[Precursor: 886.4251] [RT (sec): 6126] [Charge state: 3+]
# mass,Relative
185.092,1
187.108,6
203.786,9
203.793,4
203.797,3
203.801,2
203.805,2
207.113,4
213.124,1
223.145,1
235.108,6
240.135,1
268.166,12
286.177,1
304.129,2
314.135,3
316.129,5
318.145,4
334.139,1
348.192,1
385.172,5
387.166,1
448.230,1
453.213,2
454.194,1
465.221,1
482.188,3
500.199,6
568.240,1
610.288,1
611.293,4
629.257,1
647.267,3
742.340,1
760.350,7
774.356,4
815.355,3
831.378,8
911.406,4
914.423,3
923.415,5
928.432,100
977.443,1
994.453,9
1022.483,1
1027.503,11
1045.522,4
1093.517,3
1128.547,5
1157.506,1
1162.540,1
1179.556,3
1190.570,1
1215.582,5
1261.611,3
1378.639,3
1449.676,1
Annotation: 448.230 = y3 +SWR | 611.293 = y4 +Y | 774.356 = y5 +Y | 831.378 = y6 +G | 928.432 = y7 +P | 1027.503 = y8 +V | 1128.547 = y9 +T | 1215.582 = y10 +S | 1378.639 = y11 +Y | 1449.676 = y12 +A | 994.453 = y16(2+) | 187.108 = b2 +VS | 286.177 = b3 +V | 1045.522 = b10 | 911.406 = y7-17 | 268.166 = b3-18 | 914.423 = b9-18 | 1190.570 = b11-18 | 1261.611 = b12-18 | 185.092 = P[Oxidation]A internal | 207.113 = YA-28 internal | 213.124 = VP[Oxidation] internal | 235.108 = YA internal | 314.135 = P[Oxidation]AE internal | 318.145 = PGY internal | 334.139 = ADF internal | 348.192 = LYA internal | 385.172 = P[Oxidation]AEA internal | 500.199 = P[Oxidation]AEAD internal | 568.240 = PGYYS internal | 647.267 = P[Oxidation]AEADF internal
Ranking: {"VSVP[Oxidation]AEADFLYAYSTVPGYYSWR": "70%"}
Measured neutral mass: 2656.253 Da

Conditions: Digestion: trypsin. Spectrometer: Q Exactive.